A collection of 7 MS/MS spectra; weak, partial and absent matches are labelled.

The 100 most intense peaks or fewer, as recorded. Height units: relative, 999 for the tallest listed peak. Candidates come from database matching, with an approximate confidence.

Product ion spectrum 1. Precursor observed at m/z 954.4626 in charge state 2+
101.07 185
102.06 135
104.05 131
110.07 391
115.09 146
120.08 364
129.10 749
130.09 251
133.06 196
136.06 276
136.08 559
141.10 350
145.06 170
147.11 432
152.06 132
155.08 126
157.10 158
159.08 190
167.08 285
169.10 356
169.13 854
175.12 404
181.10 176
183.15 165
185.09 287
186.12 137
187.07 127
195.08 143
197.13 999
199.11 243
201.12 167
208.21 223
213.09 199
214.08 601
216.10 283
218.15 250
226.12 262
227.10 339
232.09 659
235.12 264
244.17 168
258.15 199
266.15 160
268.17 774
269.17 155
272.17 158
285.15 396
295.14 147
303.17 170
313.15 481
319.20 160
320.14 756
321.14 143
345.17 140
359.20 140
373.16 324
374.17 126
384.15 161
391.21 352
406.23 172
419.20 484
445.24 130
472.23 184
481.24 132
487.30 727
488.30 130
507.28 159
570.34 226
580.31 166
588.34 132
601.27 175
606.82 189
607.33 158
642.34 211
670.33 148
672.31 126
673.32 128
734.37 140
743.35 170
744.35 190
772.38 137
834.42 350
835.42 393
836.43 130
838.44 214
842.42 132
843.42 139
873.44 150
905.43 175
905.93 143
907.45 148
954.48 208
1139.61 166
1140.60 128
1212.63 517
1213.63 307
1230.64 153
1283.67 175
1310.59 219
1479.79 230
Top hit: SGSVPVAPELTS(ph)DTPSRK
Confidence in the match: low
Runners-up: SGSVPVAPELTSDT(ph)PSRK [very low]; SGSVPVAPELT(ph)SDTPSRK [very low]
The peaks do not settle the modification site.
Organism: Neurospora crassa; Precursor neutral mass: 1906.911 Da
Annotated peaks for the leading candidate:
| m/z | ion |
|---|---|
| 268.17 | internal-PVA |
| 129.10 | y1-H2O |
| 487.30 | y4 |
| 232.09 | b3 |
| 214.08 | b3-H2O |
| 1212.63 | y11-H3PO4 |
| 313.15 | b4-H2O |
| 147.11 | y1 |
| 1213.63 | y11-H3PO4 M+1 |
| 130.09 | y1-NH3 |
| 1479.79 | y14-H3PO4 |
| 570.34 | y5-H2O |
| 1310.59 | y11 |
| 606.82 | y11-H3PO4(2+) |
| 1283.67 | y12-H3PO4 |
| 145.06 | b2 |
| 580.31 | b7-H2O |
| 873.44 | y8-H3PO4 |
| 102.06 | E immonium |
| 588.34 | y5 |
| 488.30 | y4 M+1 |

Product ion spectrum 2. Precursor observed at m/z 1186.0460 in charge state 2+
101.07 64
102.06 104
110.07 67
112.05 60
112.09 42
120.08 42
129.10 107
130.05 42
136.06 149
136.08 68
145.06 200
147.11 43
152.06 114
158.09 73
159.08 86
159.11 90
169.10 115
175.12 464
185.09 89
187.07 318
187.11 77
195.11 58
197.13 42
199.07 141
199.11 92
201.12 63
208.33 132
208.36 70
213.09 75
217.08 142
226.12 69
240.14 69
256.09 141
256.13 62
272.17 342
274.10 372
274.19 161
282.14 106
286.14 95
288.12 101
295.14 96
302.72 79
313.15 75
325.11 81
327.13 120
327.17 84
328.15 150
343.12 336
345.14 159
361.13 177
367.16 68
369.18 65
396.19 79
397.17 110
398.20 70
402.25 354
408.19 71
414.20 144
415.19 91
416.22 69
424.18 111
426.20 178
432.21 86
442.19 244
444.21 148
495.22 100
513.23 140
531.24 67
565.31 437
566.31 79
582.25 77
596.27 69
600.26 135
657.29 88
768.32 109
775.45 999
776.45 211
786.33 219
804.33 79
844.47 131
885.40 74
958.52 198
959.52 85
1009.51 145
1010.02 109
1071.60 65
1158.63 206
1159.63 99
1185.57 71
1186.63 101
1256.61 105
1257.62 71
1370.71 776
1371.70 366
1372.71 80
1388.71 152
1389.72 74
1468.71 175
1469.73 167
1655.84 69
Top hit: SGESVGTGEVPDSLNS(ph)PIYQVR
Confidence in the match: high
Runners-up: none in contention
Modified residues: phosphorylation on S16; Mass error: +1.4 ppm; Organism: Neurospora crassa; Precursor neutral mass: 2370.077 Da; Residues the ladder does not order: S1-G2, V5-E9, V10-D12, S13-S16, P17-I18
Annotated peaks:
| m/z | ion |
|---|---|
| 775.45 | y6 |
| 1370.71 | y12-H3PO4 |
| 175.12 | y1 |
| 565.31 | y4 |
| 274.10 | b3 |
| 1371.70 | y12-H3PO4 M+1 |
| 402.25 | y3 |
| 343.12 | b4-H2O |
| 187.07 | internal-GE |
| 442.19 | b5-H2O |
| 786.33 | b9-H2O |
| 776.45 | y6 M+1 |
| 1158.63 | y10-H3PO4 |
| 145.06 | b2 |
| 958.52 | y8-H3PO4 |
| 361.13 | b4 |
| 274.19 | y2 |
| 345.14 | internal-GTGE |
| 217.08 | internal-ES |
| 256.09 | b3-H2O |
| 199.07 | internal-ES-H2O |
| 600.26 | b7-H2O |
| 844.47 | y7-H3PO4 |
| 169.10 | internal-SV-H2O |
| 1256.61 | y10 |
| 102.06 | E immonium |
| 288.12 | internal-TGE |
| 1159.63 | y10-H3PO4 M+1 |
| 286.14 | internal-GEV |
| 159.11 | internal-SV-CO |
| 185.09 | internal-PD-CO |
| 657.29 | b8-H2O |
| 159.08 | internal-GT |
| 959.52 | y8-H3PO4 M+1 |
| 1372.71 | y12-H3PO4 M+2 |
| 566.31 | y4 M+1 |
| 804.33 | b9 |
| 187.11 | internal-SV |
| 213.09 | internal-PD |
| 885.40 | b10-H2O |
| 158.09 | y1-NH3 |
| 1257.62 | y10 M+1 |
| 1655.84 | y15-H3PO4 |
| 136.08 | Y immonium |
| 1071.60 | y9-H3PO4 |
| 101.07 | Q immonium |
| 201.12 | internal-SL |
| 112.09 | R-NH3 immonium |
| 197.13 | internal-VP |

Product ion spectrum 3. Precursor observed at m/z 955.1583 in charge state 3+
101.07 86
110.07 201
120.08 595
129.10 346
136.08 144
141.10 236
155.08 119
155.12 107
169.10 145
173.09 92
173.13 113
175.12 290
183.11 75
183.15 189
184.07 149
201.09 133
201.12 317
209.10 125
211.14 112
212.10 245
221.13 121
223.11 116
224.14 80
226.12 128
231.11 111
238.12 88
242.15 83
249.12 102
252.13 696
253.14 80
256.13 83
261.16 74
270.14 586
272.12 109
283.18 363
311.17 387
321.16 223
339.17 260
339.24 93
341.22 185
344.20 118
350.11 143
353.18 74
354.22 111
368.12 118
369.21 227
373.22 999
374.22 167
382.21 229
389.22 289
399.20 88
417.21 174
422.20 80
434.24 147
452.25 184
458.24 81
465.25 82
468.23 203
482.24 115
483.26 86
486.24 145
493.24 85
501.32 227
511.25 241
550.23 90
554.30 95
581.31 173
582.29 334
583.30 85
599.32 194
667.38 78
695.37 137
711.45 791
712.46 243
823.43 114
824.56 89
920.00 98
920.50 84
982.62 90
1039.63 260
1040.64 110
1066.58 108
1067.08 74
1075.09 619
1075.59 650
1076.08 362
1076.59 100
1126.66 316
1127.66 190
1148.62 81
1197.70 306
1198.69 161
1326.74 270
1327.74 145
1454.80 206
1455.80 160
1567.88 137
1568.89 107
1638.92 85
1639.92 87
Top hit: LSS(ph)VTFPGGVAEALQEASGGTLPLKPTR
Confidence in the match: fairly high
Runners-up: LS(ph)SVTFPGGVAEALQEASGGTLPLKPTR [very low]
The peaks do not settle the modification site.
Modified residues: phosphorylation on S3; Mass error: +0.1 ppm; Organism: Neurospora crassa; Precursor neutral mass: 2862.453 Da; Residues the ladder does not order: L1-S2, V4-T5, P7-V10, A11-E12, G20-L22, P23-L24, P26-T27
Annotated peaks for the leading candidate:
| m/z | ion |
|---|---|
| 373.22 | y3 |
| 711.45 | y6 |
| 1075.59 | y22(2+) M+1 |
| 1075.09 | y22(2+) |
| 120.08 | F immonium |
| 270.14 | b3-H3PO4 |
| 311.17 | internal-PGGV |
| 1076.08 | y22(2+) M+2 |
| 201.12 | b2 |
| 1126.66 | y11 |
| 1197.70 | y12 |
| 175.12 | y1 |
| 1326.74 | y13 |
| 1039.63 | y10 |
| 212.10 | internal-PGG |
| 712.46 | y6 M+1 |
| 511.25 | internal-PGGVAE |
| 382.21 | internal-PGGVA |
| 369.21 | b4-H3PO4 |
| 501.32 | y4 |
| 1454.80 | y14 |
| 1127.66 | y11 M+1 |
| 183.15 | internal-LP-CO |
| 374.22 | y3 M+1 |
| 1198.69 | y12 M+1 |
| 1455.80 | y14 M+1 |
| 1327.74 | y13 M+1 |
| 350.11 | b3-H2O |
| 1567.88 | y15 |
| 201.09 | internal-AE |
| 221.13 | internal-TF-CO |
| 155.08 | internal-PG |
| 368.12 | b3 |
| 173.13 | a2 |
| 211.14 | internal-LP |
| 231.11 | internal-TF-H2O |
| 1040.64 | y10 M+1 |
| 272.12 | internal-AEA |
| 1066.58 | y22-NH3(2+) |
| 1568.89 | y15 M+1 |
| 249.12 | internal-TF |
| 1076.59 | y22(2+) M+3 |
| 920.00 | y18(2+) |
| 339.24 | internal-PLK |
| 173.09 | internal-AE-CO |
| 982.62 | y9 |
| 550.23 | b5-H2O |
| 1639.92 | y16 M+1 |
| 101.07 | Q immonium |
| 1638.92 | y16 |
| 920.50 | y18(2+) M+1 |
| 242.15 | internal-LQ |
| 1148.62 | y23(2+) |
| 183.11 | b2-H2O |
| 1067.08 | y22-NH3(2+) M+1 |

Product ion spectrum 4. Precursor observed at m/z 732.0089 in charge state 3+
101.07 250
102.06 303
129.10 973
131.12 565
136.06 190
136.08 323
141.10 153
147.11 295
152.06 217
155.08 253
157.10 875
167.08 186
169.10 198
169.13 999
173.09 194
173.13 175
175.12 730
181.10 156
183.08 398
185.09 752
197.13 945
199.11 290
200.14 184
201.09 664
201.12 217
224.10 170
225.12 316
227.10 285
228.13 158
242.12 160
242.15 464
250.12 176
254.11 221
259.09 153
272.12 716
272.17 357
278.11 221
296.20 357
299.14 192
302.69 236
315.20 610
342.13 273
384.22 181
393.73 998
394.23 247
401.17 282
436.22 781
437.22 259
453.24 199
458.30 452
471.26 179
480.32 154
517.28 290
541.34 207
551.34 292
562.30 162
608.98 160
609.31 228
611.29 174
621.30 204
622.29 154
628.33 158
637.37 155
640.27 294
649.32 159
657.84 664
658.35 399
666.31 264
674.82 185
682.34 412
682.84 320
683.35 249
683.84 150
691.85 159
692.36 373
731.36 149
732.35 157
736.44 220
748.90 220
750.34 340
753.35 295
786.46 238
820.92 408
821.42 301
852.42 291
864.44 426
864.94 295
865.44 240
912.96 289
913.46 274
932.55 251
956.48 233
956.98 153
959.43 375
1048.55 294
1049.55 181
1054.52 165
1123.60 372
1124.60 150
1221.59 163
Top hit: SPSPSGSLS(ph)PSSAADLRPSSAR
Confidence in the match: high
Runners-up: none in contention
Modified residues: phosphorylation on S9; Mass error: -0.7 ppm; Organism: Neurospora crassa; Precursor neutral mass: 2193.005 Da; Residues the ladder does not order: S1-P2, P4-S9, S11-D15, L16-R17, P18-A21
Annotated peaks:
| m/z | ion |
|---|---|
| 393.73 | y7(2+) |
| 157.10 | a2 |
| 185.09 | b2 |
| 175.12 | y1 |
| 272.12 | b3 |
| 657.84 | y13(2+) |
| 864.44 | y18-H3PO4(2+) |
| 820.92 | y17-H3PO4(2+) |
| 658.35 | y13(2+) M+1 |
| 692.36 | y14-H3PO4(2+) |
| 821.42 | y17-H3PO4(2+) M+1 |
| 864.94 | y18-H3PO4(2+) M+1 |
| 517.28 | y5 |
| 912.96 | y19-H3PO4(2+) |
| 913.46 | y19-H3PO4(2+) M+1 |
| 394.23 | y7(2+) M+1 |
| 865.44 | y18-H3PO4(2+) M+2 |
| 786.46 | y7 |
| 956.48 | y20-H3PO4(2+) |
| 609.31 | y12(2+) |
| 254.11 | b3-H2O |
| 748.90 | y15-H3PO4(2+) |
| 167.08 | b2-H2O |
| 224.10 | internal-PSG-H2O |
| 242.12 | internal-PSG |
| 956.98 | y20-H3PO4(2+) M+1 |

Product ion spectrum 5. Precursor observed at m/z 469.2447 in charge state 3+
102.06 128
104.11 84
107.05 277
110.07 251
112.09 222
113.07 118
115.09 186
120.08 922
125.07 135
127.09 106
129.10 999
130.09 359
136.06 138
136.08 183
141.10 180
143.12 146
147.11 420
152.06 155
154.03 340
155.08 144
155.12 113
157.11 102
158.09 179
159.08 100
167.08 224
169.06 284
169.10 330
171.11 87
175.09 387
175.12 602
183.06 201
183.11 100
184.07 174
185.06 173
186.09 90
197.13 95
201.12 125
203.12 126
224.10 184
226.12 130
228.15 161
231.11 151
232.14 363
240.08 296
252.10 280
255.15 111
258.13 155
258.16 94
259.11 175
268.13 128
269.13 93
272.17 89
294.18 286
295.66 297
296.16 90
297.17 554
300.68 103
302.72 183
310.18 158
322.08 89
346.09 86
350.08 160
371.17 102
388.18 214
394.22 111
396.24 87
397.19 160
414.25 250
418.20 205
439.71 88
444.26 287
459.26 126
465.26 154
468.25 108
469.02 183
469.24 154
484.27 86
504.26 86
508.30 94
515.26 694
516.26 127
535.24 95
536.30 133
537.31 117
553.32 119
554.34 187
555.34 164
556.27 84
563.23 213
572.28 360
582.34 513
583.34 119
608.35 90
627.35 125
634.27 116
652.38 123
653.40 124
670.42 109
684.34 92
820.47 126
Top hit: RVASPAVVS(ph)PGTGK
Confidence in the match: fairly high
Runners-up: none in contention
Modified residues: phosphorylation on S9; Mass error: -0.3 ppm; Organism: Neurospora crassa; Precursor neutral mass: 1404.712 Da; Residues the ladder does not order: R1-S4, P5-A6, V7-S9, P10-G13
Annotated peaks:
| m/z | ion |
|---|---|
| 129.10 | y1-H2O |
| 120.08 | b2-NH3(2+) |
| 582.34 | b6 |
| 147.11 | y1 |
| 130.09 | y1-NH3 |
| 414.25 | b4 |
| 112.09 | R-NH3 immonium |
| 554.34 | a6 |
| 469.24 | parent(3+) |
| 459.26 | y5 |
| 627.35 | y7-H3PO4 |
| 583.34 | b6 M+1 |
| 396.24 | b4-H2O |

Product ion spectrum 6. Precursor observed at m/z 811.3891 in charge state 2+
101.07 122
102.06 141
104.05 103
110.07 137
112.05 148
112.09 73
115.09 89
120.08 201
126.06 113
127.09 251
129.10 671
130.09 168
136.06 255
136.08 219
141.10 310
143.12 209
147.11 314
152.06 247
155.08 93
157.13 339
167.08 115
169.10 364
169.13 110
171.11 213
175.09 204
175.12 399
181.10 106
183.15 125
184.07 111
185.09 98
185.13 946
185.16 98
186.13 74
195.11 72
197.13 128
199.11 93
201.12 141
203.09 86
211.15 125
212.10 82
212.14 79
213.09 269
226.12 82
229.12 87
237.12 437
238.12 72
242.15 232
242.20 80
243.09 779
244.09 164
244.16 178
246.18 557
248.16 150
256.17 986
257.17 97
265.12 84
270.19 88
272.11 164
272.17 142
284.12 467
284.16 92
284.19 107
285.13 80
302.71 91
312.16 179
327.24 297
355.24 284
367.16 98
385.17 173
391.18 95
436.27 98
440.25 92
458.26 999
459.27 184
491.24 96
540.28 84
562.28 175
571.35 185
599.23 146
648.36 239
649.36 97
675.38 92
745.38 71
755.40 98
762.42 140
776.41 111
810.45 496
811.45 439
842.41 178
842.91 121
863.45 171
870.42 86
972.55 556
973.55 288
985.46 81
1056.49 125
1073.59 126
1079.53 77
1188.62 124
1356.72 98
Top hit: IAAVIADDS(ph)DIPDVK
Confidence in the match: high
Runners-up: none in contention
Modified residues: phosphorylation on S9; Mass error: -0.7 ppm; Organism: Neurospora crassa; Precursor neutral mass: 1620.764 Da; Residues the ladder does not order: I1-A2, I5-D10, P12-D13
Annotated peaks:
| m/z | ion |
|---|---|
| 458.26 | y4 |
| 256.17 | b3 |
| 185.13 | b2 |
| 129.10 | y1-H2O |
| 246.18 | y2 |
| 157.13 | a2 |
| 147.11 | y1 |
| 327.24 | a4 |
| 355.24 | b4 |
| 242.15 | internal-AAV |
| 571.35 | y5 |
| 459.27 | y4 M+1 |
| 312.16 | internal-PDV |
| 130.09 | y1-NH3 |
| 1056.49 | y10-H3PO4 |
| 755.40 | y7-H3PO4 |
| 257.17 | b3 M+1 |
| 440.25 | y4-H2O |
| 870.42 | y8-H3PO4 |
| 985.46 | y9-H3PO4 |
| 186.13 | b2 M+1 |

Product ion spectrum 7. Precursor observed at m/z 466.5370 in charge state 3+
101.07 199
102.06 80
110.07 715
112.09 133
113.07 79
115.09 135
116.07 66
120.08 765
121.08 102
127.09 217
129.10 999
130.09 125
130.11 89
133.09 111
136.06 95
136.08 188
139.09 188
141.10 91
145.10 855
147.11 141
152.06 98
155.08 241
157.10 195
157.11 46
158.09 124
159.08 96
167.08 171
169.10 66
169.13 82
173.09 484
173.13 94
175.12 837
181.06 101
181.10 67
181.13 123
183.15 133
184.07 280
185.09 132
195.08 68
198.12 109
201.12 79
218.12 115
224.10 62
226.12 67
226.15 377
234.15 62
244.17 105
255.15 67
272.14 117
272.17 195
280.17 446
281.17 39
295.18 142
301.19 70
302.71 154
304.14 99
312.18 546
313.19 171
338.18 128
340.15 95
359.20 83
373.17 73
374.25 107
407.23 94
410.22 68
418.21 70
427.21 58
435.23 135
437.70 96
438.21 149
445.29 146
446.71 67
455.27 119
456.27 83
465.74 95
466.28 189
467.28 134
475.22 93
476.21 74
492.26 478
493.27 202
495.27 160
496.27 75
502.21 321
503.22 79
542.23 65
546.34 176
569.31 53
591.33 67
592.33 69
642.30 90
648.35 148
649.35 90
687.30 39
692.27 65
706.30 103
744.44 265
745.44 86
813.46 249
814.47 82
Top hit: S(ph)PIQAAAHDDHR
Confidence in the match: high
Runners-up: none in contention
Modified residues: phosphorylation on S1; Mass error: +0.5 ppm; Organism: Neurospora crassa; Precursor neutral mass: 1396.589 Da; Residues the ladder does not order: S1-Q4
Annotated peaks:
| m/z | ion |
|---|---|
| 175.12 | y1 |
| 110.07 | H immonium |
| 312.18 | y2 |
| 280.17 | b3-H3PO4 |
| 502.21 | y9-NH3(2+) |
| 101.07 | Q immonium |
| 167.08 | b2-H3PO4 |
| 313.19 | internal-IQA |
| 112.09 | R-NH3 immonium |
| 158.09 | y1-NH3 |
| 437.70 | y8-H2O(2+) |
| 340.15 | y5(2+) |
| 446.71 | y8(2+) |
| 542.23 | y4 |
| 427.21 | y3 |
| 157.11 | y1-H2O |
| 281.17 | b3-H3PO4 M+1 |

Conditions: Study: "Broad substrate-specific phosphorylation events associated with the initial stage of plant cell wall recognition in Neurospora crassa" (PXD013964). Sample origin: Neurospora crassa. Protease: trypsin. Note that the instrument was Q Exactive.